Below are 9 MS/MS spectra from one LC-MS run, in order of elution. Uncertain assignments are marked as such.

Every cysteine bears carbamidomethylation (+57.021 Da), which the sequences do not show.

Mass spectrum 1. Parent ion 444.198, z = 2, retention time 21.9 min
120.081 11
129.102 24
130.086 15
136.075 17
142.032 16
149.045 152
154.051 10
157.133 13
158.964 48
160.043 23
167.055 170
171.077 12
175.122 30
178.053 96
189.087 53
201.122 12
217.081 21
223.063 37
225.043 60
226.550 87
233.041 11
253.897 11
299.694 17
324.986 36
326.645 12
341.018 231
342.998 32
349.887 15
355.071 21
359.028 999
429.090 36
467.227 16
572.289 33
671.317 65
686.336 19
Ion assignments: immonium F 120.081; immonium Y 136.075; y(1) 175.122; a(2) 189.087; b(2) 217.081; y(3) 467.227; y(5) 671.317
Proposed peptides:
1. SEGFYER [80%]
Observed mass: 886.381 Da

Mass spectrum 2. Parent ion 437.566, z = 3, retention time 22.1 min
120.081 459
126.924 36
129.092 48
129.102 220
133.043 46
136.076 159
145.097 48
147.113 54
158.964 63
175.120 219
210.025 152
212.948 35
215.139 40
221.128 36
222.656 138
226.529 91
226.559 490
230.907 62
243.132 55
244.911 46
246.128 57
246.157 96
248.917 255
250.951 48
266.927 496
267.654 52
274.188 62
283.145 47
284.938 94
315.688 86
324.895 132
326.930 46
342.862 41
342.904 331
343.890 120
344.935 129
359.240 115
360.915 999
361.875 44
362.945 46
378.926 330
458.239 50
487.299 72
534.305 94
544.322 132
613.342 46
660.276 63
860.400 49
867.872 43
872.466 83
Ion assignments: immonium F 120.081; immonium Y 136.076; y(1) 175.120; y(2) 246.157; a(2) 283.145; y(3) 359.240; y(4) 487.299; y(5) 544.322; y(9) 872.466
Proposed peptides:
1. FYKAEGAGQLAR [99%]
Share of listed intensity explained: 20%
Observed mass: 1309.676 Da

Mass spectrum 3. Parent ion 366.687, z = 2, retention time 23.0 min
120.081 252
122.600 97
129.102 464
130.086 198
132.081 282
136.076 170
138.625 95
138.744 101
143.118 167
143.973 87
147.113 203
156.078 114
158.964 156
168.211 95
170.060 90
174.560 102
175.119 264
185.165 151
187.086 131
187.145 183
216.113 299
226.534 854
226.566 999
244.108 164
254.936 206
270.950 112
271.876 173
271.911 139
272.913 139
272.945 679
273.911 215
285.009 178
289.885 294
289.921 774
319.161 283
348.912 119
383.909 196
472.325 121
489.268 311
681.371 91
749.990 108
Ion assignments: y(1)-H2O 129.102; y(1)-NH3 130.086; y(1) 147.113; a(2) 216.113; b(2) 244.108; y(3) 319.161; y(5) 489.268
Proposed peptides:
1. GWAVGDK [80%]
Observed mass: 731.359 Da

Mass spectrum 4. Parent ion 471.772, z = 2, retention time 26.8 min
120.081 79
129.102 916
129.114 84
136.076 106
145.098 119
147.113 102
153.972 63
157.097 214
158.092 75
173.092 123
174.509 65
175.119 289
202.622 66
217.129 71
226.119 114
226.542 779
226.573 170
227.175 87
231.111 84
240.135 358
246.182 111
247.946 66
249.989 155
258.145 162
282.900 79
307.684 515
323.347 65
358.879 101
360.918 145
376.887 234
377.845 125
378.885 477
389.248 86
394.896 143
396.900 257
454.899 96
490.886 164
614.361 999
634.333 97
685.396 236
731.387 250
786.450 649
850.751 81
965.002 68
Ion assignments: a(2) 129.102; immonium R 129.114; int TA-CO 145.098; b(2) 157.097; y(1)-NH3 158.092; int TA 173.092; y(1) 175.119; int PQ 226.119; b(3)-H2O 240.135; b(3) 258.145; y(5)^2 307.684; y(3) 389.248; y(5) 614.361; y(6) 685.396; y(7) 786.450
Proposed peptides:
1. GVTAPQLTR [99%]
Share of listed intensity explained: 53%
Observed mass: 941.529 Da

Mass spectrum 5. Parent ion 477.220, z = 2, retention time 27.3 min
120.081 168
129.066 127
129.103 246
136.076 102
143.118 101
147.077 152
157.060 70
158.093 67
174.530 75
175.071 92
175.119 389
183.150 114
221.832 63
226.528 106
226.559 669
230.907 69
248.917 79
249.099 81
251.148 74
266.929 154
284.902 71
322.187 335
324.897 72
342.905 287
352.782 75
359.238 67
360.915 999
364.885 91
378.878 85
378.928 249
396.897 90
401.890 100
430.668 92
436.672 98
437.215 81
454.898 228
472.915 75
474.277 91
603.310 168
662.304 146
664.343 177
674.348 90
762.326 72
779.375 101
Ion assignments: immonium F 120.081; a(2) 147.077; b(2)-H2O 157.060; y(1)-NH3 158.093; b(2) 175.071; y(1) 175.119; y(2) 322.187; y(3) 437.215; y(5) 664.343; y(6) 779.375
Proposed peptides:
1. SSDNIDFR [99%]
Share of listed intensity explained: 24%
Observed mass: 952.425 Da

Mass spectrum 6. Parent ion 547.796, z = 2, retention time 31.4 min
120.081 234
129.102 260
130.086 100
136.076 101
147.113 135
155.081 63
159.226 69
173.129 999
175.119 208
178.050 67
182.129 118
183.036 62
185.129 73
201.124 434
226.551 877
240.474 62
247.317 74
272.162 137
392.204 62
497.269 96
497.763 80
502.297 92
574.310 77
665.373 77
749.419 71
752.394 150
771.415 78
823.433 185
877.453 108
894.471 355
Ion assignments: y(1)-H2O 129.102; y(1)-NH3 130.086; immonium Y 136.076; y(1) 147.113; a(2) 173.129; int LA 185.129; b(2) 201.124; b(3) 272.162; y(4) 502.297; y(6) 752.394; y(7) 823.433; y(8)-NH3 877.453; y(8) 894.471
Proposed peptides:
1. SLAASYNLQK [99%]
Share of listed intensity explained: 57%
Observed mass: 1093.577 Da

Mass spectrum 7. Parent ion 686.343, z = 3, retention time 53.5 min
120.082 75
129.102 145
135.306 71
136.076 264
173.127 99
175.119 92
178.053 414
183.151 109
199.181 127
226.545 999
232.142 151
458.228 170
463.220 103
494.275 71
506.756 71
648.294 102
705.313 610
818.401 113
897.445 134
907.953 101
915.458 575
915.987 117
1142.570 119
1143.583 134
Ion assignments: y(1) 175.119; y(2) 232.142; b(8)^2 458.228; y(6) 648.294; y(7) 705.313; y(8) 818.401; b(8)-H2O 897.445; b(8) 915.458; b(10) 1142.570; b(10)+i 1143.583
Proposed peptides:
1. EKDATQIEINPLGETADGR [90%]
Share of listed intensity explained: 44%
Observed mass: 2056.007 Da

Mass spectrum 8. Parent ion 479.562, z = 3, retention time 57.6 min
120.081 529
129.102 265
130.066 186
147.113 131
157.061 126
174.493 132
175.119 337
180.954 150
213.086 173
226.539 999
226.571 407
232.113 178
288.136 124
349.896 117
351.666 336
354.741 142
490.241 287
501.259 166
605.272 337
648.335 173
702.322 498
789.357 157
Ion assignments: immonium F 120.081; y(1) 175.119; int PD 213.086; int TW 288.136; y(5)^2 351.666; y(3) 490.241; b(4) 501.259; y(4) 605.272; b(5) 648.335; y(5) 702.322; y(6) 789.357
Proposed peptides:
1. GRTWFSPDWER [99%]
Share of listed intensity explained: 52%
Observed mass: 1435.664 Da

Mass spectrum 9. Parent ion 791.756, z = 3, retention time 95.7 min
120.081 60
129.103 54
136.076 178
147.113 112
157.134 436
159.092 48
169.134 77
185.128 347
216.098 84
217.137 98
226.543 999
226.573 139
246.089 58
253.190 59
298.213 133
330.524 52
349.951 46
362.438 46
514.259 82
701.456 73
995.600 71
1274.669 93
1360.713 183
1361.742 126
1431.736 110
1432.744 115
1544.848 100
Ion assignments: immonium F 120.081; y(1)-H2O 129.103; immonium Y 136.076; y(1) 147.113; a(2) 157.134; b(2) 185.128; int SQ 216.098; int MN 246.089; b(3) 298.213; y(6) 701.456; y(8) 995.600; y(11) 1360.713; y(13) 1544.848
Proposed peptides:
1. AILMNASQLASYDFFKAELLK [90%]
Share of listed intensity explained: 47%
Observed mass: 2372.246 Da

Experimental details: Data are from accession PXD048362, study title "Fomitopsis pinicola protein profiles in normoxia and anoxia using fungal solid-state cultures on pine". Sample source (organism): Fomitopsis pinicola. The peptides result from digestion with trypsin. The data come from Orbitrap Exploris 480.